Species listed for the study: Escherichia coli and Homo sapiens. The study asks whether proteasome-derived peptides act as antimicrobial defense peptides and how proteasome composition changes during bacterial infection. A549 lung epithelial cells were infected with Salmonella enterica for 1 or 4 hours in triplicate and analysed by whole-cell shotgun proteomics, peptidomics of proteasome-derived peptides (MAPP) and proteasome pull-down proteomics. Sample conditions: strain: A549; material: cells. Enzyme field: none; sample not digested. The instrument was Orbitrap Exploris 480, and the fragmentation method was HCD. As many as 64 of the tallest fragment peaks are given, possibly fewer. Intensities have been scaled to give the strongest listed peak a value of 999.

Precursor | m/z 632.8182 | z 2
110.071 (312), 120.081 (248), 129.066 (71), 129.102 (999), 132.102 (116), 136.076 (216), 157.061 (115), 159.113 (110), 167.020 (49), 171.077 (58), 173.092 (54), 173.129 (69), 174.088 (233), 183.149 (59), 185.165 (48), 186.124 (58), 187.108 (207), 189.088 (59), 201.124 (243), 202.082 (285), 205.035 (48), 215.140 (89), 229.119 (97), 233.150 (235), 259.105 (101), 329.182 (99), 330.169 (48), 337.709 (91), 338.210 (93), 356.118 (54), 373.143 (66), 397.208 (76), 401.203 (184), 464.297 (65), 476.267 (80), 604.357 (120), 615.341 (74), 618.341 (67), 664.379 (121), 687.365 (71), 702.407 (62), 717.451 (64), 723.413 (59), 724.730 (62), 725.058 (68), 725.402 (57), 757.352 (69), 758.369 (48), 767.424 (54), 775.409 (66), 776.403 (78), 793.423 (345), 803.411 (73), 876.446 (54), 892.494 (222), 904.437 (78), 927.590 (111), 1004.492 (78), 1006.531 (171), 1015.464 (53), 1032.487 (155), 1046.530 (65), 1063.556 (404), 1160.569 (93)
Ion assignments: 1063.556 is y_9, 793.423 is y_6, 202.082 is b_2, 120.081 is imm(F), 201.124 is int VE-CO, 233.150 is y_2, 174.088 is a_2, 892.494 is y_7, 1006.531 is y_8, 1032.487 is b_9, 664.379 is y_5, 132.102 is y_1, 259.105 is b_3, 229.119 is int VE, 215.140 is y_2-H2O, 776.403 is y_6-NH3, 904.437 is b_8, 1004.492 is a_9, 757.352 is b_7, 373.143 is b_4, 775.409 is y_6-H2O, 1046.530 is y_9-NH3, 356.118 is b_4-NH3, 1015.464 is b_9-NH3
Best match: NSGNVERFQTL
Confidence: very high, 99%
PTMs: none; Precursor mass error: +0.9 ppm; Intensity explained: 45%; Backbone bonds with an ion: 9 of 10; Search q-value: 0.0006; Protein match: 26S proteasome non-ATPase regulatory subunit 13 (PSMD13, Q9UNM6); Position in protein: 241-251